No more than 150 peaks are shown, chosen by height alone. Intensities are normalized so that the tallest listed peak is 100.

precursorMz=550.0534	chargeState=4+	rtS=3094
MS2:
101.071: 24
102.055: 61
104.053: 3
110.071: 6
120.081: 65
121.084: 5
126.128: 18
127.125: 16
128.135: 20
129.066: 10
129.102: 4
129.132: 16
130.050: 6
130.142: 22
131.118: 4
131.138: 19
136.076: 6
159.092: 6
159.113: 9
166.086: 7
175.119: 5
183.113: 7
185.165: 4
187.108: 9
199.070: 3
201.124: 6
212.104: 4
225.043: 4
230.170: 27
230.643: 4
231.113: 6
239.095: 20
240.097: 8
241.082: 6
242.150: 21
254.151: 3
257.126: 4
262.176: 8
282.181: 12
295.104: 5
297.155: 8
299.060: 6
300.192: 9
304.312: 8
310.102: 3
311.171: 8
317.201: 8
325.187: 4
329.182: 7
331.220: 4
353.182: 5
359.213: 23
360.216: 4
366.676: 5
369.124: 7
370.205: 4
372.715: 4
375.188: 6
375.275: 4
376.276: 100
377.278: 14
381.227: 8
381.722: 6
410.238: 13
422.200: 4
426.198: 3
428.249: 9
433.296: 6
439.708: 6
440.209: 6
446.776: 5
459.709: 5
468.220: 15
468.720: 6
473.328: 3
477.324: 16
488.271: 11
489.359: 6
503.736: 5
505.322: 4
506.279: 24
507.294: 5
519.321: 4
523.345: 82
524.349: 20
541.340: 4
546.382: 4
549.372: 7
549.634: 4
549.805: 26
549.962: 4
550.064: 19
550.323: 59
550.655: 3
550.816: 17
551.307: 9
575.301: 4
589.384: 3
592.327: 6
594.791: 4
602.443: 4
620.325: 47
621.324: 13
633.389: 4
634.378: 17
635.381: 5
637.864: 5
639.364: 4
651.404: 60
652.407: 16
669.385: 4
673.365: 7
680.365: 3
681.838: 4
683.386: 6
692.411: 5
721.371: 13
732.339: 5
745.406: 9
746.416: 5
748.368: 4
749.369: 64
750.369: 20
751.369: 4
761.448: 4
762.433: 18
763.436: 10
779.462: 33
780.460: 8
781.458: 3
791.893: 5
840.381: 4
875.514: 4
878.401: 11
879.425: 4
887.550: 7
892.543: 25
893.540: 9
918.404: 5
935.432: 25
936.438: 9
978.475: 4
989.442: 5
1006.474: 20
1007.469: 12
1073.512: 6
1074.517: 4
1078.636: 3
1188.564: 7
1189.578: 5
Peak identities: 376.276: y1 | 523.345: y2 | 262.176: y2++ | 651.404: y3 | 779.462: y4 | 892.543: y5 | 446.776: y5++ | 1078.636: y7 | 359.213: b1 | 506.279: b2 | 620.325: b3 | 749.369: b4 | 878.401: b5 | 935.432: b6 | 1006.474: b7 | 633.389: y3-H2O | 634.378: y3-NH3 | 761.448: y4-H2O | 762.433: y4-NH3 | 381.722: y4-NH3++ | 875.514: y5-NH3 | 488.271: b2-H2O | 732.339: b4-NH3 | 918.404: b6-NH3 | 989.442: b7-NH3 | 1188.564: b9-H2O | 331.220: a1 | 592.327: a3 | 721.371: a4 | 978.475: a7 | 129.066: internal GA | 159.113: internal SV-CO | 183.113: internal LS-H2O | 187.108: internal SV | 201.124: internal LS | 242.150: internal LQ | 257.126: internal QQ | 282.181: internal LSV-H2O | 300.192: internal LSV | 329.182: internal GALS | 428.249: internal SVLQ | 101.071: imm(Q) | 102.055: imm(E) | 120.081: imm(F) | 230.170: whole tag | 126.128: tag reporter | 127.125: tag reporter | 128.135: tag reporter | 129.132: tag reporter | 130.142: tag reporter | 131.138: tag reporter | 121.084: imm(F) isotope | 360.216: b1 isotope | 377.278: y1 isotope | 524.349: y2 isotope | 621.324: b3 isotope | 635.381: y3-NH3 isotope | 652.407: y3 isotope | 750.369: b4 isotope | 751.369: b4 2nd isotope | 763.436: y4-NH3 isotope | 780.460: y4 isotope | 781.458: y4 2nd isotope | 893.540: y5 isotope | 936.438: b6 isotope | 1007.469: b7 isotope | 1189.578: b9-H2O isotope
Match: [TMT6plex]-EFNEEGALSVLQQFK[TMT6plex] - high
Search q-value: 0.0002
Stretches of unproven order: S9-V10

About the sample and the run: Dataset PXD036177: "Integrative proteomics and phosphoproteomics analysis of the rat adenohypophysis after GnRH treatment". Organism of origin: Rattus norvegicus. Sample conditions: material: adenohypophysis; multiplexed conditions: negative control and GnRH (gonadorelin) treated. The protease used was trypsin. MS instrument: Q Exactive HF | fragmentation: HCD.